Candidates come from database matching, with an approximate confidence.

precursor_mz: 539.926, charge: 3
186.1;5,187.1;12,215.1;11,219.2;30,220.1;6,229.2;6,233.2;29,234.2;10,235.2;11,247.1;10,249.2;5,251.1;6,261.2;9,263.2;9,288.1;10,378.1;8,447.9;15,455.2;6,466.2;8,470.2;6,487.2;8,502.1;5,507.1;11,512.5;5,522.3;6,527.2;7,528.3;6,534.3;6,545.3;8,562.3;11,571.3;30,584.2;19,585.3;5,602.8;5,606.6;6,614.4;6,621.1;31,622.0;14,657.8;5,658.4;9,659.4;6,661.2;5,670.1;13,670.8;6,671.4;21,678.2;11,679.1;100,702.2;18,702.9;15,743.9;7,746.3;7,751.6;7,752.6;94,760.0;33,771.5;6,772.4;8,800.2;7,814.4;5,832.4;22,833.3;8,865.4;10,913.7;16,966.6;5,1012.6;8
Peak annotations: {"760.0": "y12++", "621.1": "y10++", "571.3": "y9++", "671.4": "y5", "187.1": "a2", "215.1": "b2", "507.1": "y8++ or y12+++", "1012.6": "y8", "378.1": "b3"}
Possible identities: {"VDYVEVLEHEEEK": 0.99}
Modifications: none | Bond coverage: 6 of 12 | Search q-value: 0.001 | Taxon: Mus musculus | Order taken from the database: V6-E8, H9-K13

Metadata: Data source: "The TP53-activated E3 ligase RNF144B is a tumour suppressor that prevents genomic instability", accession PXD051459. The material is from Mus musculus. Experimental condition: material: oncogene-expressing (E1A, HRas G12V) mouse embryonic fibroblasts; genotype: control shRNA (Renilla); medium: DMEM with 10% FBS. Enzyme: trypsin. Fragmentation by HCD; spectra measured on Orbitrap Eclipse. Expect fragment mass errors of up to 0.5 m/z.